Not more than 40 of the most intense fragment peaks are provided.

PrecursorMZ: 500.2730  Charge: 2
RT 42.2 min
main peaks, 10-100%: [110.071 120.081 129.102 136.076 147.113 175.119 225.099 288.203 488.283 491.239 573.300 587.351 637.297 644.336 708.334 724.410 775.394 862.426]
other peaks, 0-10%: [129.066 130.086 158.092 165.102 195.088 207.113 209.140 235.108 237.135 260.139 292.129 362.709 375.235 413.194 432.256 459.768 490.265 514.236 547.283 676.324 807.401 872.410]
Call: FQHVAELR - 0.99
Modified residues: none | Elemental formula: C45H70N14O12 | Calculated mass: 998.5298 Da | Precursor error: +1.7 ppm | Bond coverage: 5 of 7 | Species: Dehalobacter restrictus | Residues whose order the peaks leave open: F1-Q2, A5-E6
What each peak is: 110.071 -> immonium H | 120.081 -> immonium F | 158.092 -> y1-NH3 | 175.119 -> y1 | 288.203 -> y2 | 362.709 -> y6++ | 413.194 -> b3 | 488.283 -> y4 | 587.351 -> y5 | 724.410 -> y6
Looks chimeric with: GAYAM[+15.9949]DISR (2+), giving 129.066 -> b2 | 292.129 -> b3 | 375.235 -> y3 | 490.265 -> y4 | 637.297 -> y5 | 708.334 -> y6

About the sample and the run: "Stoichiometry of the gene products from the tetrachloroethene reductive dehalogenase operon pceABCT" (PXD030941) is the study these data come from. Source organism: Dehalobacter restrictus. Sonication lysis, ultracentrifugation into soluble and membrane fractions, RapiGest, reduction/alkylation, Trypsin/LysC digestion, C18 stage tip; nanoLC C18 150 min gradient on Orbitrap Exploris 480, DDA top10 HCD. Protease for the digest: trypsin. The measurements used Orbitrap Exploris 480 as the mass spectrometer and HCD for fragmentation.